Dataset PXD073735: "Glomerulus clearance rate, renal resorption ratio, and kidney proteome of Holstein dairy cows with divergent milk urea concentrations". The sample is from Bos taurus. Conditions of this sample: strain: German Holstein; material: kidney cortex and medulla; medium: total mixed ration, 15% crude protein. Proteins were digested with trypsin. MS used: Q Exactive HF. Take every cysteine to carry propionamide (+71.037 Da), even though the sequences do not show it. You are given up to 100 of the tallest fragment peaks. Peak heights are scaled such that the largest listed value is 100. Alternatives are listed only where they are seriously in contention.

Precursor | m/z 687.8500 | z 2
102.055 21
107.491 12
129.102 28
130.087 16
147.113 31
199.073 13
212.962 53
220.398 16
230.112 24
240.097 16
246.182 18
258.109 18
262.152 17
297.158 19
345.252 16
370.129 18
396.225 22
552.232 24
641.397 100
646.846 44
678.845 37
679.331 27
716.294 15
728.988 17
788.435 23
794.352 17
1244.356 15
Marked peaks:
y1 +K: 147.113
y2 +V: 246.182
y3 +V: 345.252
y6 +PAQ: 641.397
y7 +M[Oxidation]: 788.435
b2 +QE: 258.109
y1-H2O: 129.102
y1-NH3: 130.087
b2-H2O: 240.097
b3-NH3: 370.129
b6-H2O: 716.294
a2: 230.112
p-H2O 2+: 678.845
p-NH3 2+: 679.331
int PAQ: 297.158
int PAQV: 396.225
imm. E: 102.055
Candidates:
1) QEESLM[Oxidation]PAQVVK | 0.99
Elemental formula: C58H99N15O21S | Theoretical neutral mass: 1373.6861 Da | Precursor error: -0.5 ppm | Backbone bonds with an ion: 6 of 11 | Protein: EH domain-containing protein 1 (EHD1, Q5E9R3) | Residues: 399-410 | Measured neutral mass: 1373.685 Da | Residues whose order the peaks leave open: Q1-E2, E3-L5, P7-Q9